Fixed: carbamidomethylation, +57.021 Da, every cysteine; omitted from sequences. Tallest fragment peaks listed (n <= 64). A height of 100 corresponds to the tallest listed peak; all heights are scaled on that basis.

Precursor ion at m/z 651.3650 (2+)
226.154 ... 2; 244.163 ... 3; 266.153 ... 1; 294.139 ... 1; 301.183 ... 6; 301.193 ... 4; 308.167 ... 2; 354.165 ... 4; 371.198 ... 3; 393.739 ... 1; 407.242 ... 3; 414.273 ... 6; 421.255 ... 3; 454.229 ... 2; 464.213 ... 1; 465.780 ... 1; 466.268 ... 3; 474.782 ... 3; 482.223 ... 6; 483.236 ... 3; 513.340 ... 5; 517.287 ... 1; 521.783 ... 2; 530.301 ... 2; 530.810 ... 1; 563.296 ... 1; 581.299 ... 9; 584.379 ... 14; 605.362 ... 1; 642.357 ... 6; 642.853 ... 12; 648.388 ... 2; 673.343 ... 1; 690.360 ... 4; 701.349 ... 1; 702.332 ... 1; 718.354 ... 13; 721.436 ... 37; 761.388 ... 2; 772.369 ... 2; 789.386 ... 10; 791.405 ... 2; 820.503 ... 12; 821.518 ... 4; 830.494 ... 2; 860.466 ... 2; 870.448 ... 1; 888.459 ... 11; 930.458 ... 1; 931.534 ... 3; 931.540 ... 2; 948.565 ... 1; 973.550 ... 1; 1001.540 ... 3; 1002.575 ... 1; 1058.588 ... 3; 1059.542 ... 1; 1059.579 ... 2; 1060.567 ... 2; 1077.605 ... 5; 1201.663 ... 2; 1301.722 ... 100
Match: (-17.03)-QLEQVHAVIGPK
Conf.: 0.99
Other contenders: nothing close
Modified residues: cyclisation to pyroglutamate on the N-terminus
Calculated mass: 1300.7139 Da
Precursor error: +1.2 ppm
Backbone bonds with an ion: 9 of 11
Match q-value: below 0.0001
Protein: Protein prune homolog 2 (Prune2, Q52KR3)
Protein positions: 17-28
Organism: Mus musculus
Measured neutral mass: 1300.715 Da
Order not fixed by the main ion series: Q1-L2, P11-K12
Peak identities:
226.154 → y2-H2O
244.163 → y2
301.183 → y3
354.165 → b3
407.242 → int. VHAV
414.273 → y4
421.255 → int. HAVI
454.229 → a4
464.213 → b4-H2O
466.268 → y9-NH3^2
474.782 → y9^2
482.223 → b4
513.340 → y5
530.301 → y10-H2O^2
581.299 → b5
584.379 → y6
642.357 → precursor-H2O^2
642.853 → precursor-NH3^2
690.360 → a6
718.354 → b6
721.436 → y7
772.369 → b7-NH3
789.386 → b7
820.503 → y8
860.466 → a8
870.448 → b8-H2O
888.459 → b8
931.534 → y9-NH3
948.565 → y9
973.550 → a9
1001.540 → b9
1059.579 → y10-H2O
1060.567 → y10-NH3
1077.605 → y10
1301.722 → precursor

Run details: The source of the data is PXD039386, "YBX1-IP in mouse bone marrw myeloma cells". The biological source of the sample is Mus musculus. Cleaved with trypsin. The mass spectrometer used was Q Exactive HF, with CID as the fragmentation method.